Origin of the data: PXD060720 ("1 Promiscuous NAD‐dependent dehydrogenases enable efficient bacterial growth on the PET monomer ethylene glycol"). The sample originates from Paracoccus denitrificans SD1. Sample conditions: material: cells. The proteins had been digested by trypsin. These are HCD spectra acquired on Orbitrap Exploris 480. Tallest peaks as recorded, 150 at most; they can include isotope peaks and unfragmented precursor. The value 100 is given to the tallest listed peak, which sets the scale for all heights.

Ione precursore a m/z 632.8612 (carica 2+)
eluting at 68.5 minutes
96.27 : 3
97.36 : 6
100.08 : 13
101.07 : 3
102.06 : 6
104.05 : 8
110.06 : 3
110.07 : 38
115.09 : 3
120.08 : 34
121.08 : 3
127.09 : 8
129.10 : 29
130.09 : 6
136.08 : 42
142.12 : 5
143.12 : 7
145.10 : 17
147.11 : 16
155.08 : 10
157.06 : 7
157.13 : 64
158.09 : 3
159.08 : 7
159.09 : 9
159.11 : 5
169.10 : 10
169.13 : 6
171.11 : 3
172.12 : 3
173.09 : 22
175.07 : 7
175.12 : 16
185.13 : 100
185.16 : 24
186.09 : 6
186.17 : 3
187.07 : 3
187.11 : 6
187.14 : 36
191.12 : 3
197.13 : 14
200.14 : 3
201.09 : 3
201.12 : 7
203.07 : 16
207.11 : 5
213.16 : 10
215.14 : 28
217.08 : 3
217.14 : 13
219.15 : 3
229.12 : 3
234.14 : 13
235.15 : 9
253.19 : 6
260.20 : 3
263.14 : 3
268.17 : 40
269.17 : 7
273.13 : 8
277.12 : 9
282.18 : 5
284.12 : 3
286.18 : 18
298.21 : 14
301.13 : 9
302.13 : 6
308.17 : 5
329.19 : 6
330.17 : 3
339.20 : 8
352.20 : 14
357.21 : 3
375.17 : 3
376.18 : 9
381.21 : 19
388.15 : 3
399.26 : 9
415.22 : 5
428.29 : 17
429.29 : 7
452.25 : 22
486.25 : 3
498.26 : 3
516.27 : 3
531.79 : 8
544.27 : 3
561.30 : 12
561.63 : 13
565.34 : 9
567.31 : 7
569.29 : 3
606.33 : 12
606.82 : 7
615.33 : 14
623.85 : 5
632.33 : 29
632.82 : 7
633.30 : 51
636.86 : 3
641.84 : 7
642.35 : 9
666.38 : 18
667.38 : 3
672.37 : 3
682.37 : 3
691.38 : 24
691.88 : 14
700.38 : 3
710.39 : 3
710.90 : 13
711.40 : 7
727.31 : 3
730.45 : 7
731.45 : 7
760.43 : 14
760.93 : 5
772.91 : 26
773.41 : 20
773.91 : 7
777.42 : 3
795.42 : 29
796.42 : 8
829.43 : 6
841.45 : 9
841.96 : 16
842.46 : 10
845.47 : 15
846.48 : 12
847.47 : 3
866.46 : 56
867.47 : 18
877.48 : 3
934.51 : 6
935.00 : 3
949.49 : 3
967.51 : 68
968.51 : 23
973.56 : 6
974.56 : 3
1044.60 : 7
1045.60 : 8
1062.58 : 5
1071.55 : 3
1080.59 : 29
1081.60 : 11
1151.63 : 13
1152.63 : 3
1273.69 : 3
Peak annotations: y1 +K 147.11; y2 +S 234.14; y3 +F 381.21; y4 +A 452.25; y5 +L 565.34; y6 +T 666.38; y7 +E 795.42; y8 +A 866.46; y9 +T 967.51; y10 +L 1080.59; y11 +A 1151.63; b2 +LA 185.13; b3 +L 298.21; b4 +T 399.26; b7 +AET 700.38; y1-H2O 129.10; y1-NH3 130.09; y7-H2O 777.42; y9-H2O 949.49; y10-H2O 1062.58; y10-H2O 2+ 531.79; y11-H2O 2+ 567.31; b7-H2O 682.37; a2 157.13; p-H2O 2+ 623.85; internal ALT-H2O 268.17; internal TAE-H2O 284.12; internal ALT 286.18; internal TAE 302.13; internal ALTA 357.21; internal LTAE 415.22; immonium E 102.06; immonium F 120.08; immonium F isotope 121.08; internal ALT-H2O isotope 269.17; y7 isotope 796.42; y8 isotope 867.47; y9 isotope 968.51; y10 isotope 1081.60; y11 isotope 1152.63
Interpretation: LALTAETLAFSK, probability 99%
PTMs: none; Formula: C58H97N13O18; Calculated monoisotopic mass: 1263.7075 Da; Intensity explained: 42%; Bonds covered: 11 of 11; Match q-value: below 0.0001; From protein: Histidinol dehydrogenase (hisD, A1B3F7); Protein positions: 59-70; Neutral mass: 1263.708 Da; Order not shown by the fragments: none